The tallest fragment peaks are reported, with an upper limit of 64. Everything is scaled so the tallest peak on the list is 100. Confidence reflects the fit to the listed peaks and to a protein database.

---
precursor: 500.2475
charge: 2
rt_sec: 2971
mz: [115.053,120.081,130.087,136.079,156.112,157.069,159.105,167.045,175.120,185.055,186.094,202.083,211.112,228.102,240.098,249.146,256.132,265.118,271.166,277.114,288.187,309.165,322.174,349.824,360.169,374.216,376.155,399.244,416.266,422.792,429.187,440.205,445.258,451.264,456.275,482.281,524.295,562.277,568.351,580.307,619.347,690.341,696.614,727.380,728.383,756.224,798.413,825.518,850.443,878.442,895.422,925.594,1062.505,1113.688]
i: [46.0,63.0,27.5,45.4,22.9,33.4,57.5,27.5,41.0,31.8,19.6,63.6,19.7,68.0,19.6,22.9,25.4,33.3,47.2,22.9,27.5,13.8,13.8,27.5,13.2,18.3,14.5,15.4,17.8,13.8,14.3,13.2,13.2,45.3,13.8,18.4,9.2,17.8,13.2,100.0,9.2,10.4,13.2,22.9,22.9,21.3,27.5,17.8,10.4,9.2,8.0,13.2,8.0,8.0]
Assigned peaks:
175.120 y1 +R
451.264 y3 +YL
580.307 y4 +E
727.380 y5 +F
798.413 y6 +A
202.083 b2 +SN
895.422 y7-17
185.055 b2-17
120.081 imm. F
Best hit: SNAFEYLR, near certain
Elemental formula: C45H66N12O14
Explained intensity: 29%
Protein match: Methyltransferase (Cgl1119, Q8NRD3)
Location: 2-9
Precursor neutral mass: 998.480 Da
Order taken from the database: S1-N2, Y6-L7

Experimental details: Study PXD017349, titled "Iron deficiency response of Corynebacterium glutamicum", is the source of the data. Organism(s): Corynebacterium glutamicum ATCC 13032. Cells disrupted by bead beating; soluble proteins digested in solution with trypsin; ultrafiltered through a 10 kDa filter; nanoLC-MS/MS shotgun (DDA) and SWATH-MS on a TripleTOF 6600. Sample conditions: strain: ATCC 13032; genotype: wild type; material: cells; medium: glucose minimal medium; time: late exponential phase; treatment: regular iron; dose: 36 µM iron. The enzyme used for digestion was trypsin. Analysis was carried out on TripleTOF 6600.